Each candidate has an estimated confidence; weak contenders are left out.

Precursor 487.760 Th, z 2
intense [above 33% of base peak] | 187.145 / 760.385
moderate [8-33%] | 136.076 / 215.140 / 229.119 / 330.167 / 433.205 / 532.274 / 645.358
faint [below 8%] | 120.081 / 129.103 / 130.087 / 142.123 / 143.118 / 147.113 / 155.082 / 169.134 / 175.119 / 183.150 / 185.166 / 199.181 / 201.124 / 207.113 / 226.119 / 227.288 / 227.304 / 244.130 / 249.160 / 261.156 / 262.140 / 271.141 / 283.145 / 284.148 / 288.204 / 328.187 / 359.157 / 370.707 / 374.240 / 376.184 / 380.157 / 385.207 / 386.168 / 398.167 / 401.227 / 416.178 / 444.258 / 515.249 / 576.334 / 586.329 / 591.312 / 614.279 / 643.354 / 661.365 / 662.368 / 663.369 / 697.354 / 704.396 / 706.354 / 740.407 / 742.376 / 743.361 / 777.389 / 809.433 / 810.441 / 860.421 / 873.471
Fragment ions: y1-H2O (129.103), y1-NH3 (130.087), y1 (147.113), a2 (187.145), internal-ID-CO (201.124), b2 (215.140), internal-ID (229.119), y2-H2O (244.130), y2 (262.140), internal-VGN (271.141), internal-DLV (328.187), b3 (330.167), y3-NH3 (359.157), y3 (376.184), internal-DLVG (385.207), internal-VGND (386.168), y4-NH3 (416.178), y4 (433.205), y5-NH3 (515.249), y5 (532.274), y6 (645.358), y7-H2O (742.376), y7-NH3 (743.361), y7 (760.385), y8 (873.471)
Possible peptides: {"TIDLVGNDK": "99%"}
Chemical formula: C41H71N11O16
Calculated mass: 973.5080 Da
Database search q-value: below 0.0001

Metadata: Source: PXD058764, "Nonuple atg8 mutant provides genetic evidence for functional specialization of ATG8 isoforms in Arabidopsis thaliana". Sample source (organism): Arabidopsis thaliana. Conditions of this sample: strain: Col-0; material: seedlings, 7-day-old; extract: streptavidin pull-down of biotinylated proteins, on-bead trypsin digest. Protein digestion was performed with trypsin. Instrument and fragmentation method: Orbitrap Exploris 480, HCD.